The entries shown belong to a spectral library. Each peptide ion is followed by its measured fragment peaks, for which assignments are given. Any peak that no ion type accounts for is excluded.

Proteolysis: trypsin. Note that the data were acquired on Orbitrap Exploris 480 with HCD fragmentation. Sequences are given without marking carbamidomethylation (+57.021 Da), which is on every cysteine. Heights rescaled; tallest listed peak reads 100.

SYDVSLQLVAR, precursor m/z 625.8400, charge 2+
```
(1005.523 2) [b9];
(1000.579 53) [y9];
(885.552 23) [y8];
(786.484 72) [y7];
(769.458 2) [y7-17];
(699.451 17) [y6];
(586.367 18) [y5];
(569.343 2) [y5-17];
(465.199 2) [b4];
(458.308 10) [y4];
(442.264 2) [int(SLQL)];
(437.204 4) [a4];
(366.130 42) [b3];
(345.226 6) [y3];
(329.184 2) [int(SLQ)];
(302.136 2) [int(DVS)];
(284.125 2) [int(DVS-18)];
(279.098 9) [int(YD)];
(251.103 28) [b2];
(246.156 8) [y2];
(242.150 3) [int(LQ)];
(229.128 2) [y2-17];
(223.108 100) [a2];
(215.101 2) [int(DV)];
(201.124 3) [int(SL)];
(187.108 12) [int(VS)];
(175.119 11) [y1];
(173.130 2) [int(SL-28)];
(136.076 24) [immonium Y]
```
Posterior probability: 99%

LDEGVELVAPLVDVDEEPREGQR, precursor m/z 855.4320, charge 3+
```
(1214.582 6) [y10];
(1104.072 20) [y20^2];
(1075.566 10) [y19^2];
(1026.027 89) [y18^2];
(1017.018 15) [y18-18^2];
(1000.480 16) [y8];
(961.502 55) [y17^2];
(904.961 98) [y16^2];
(846.915 9) [y15-17^2];
(846.422 6) [y15-18^2];
(819.907 100) [y14^2];
(811.395 8) [y14-17^2];
(742.392 25) [y6];
(643.292 12) [b6];
(607.791 36) [y10^2];
(514.249 9) [b5];
(500.744 19) [y8^2];
(486.256 17) [a5];
(425.242 8) [int(PLVD)];
(415.182 21) [b4];
(401.167 13) [int(DEGV)];
(397.172 13) [b4-18];
(360.199 10) [y3];
(358.159 9) [b3];
(342.201 7) [int(VEL)];
(302.098 23) [int(DEG)];
(286.141 12) [int(EGV)];
(245.077 10) [int(DE)];
(243.134 8) [int(EL)];
(229.118 37) [b2];
(211.145 10) [int(PL)];
(201.124 12) [a2];
(187.072 12) [int(EG)];
(183.149 11) [int(PL-28)];
(175.119 10) [y1];
(169.097 8) [int(AP)]
```
Posterior probability: 99%

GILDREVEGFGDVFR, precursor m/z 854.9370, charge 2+
```
(1534.764 14) [b14];
(1408.651 14) [y12-17];
(1387.684 15) [b13];
(1288.615 100) [b12];
(1154.551 26) [y10];
(1025.503 21) [y9];
(926.436 22) [y8];
(912.476 29) [b8];
(797.392 43) [y7];
(783.429 13) [b7];
(655.828 69) [y11^2];
(421.256 70) [y3];
(305.161 17) [y2-17];
(175.119 90) [y1];
(171.113 13) [b2];
(143.118 28) [a2];
(120.081 74) [immonium F]
```
Posterior probability: 99%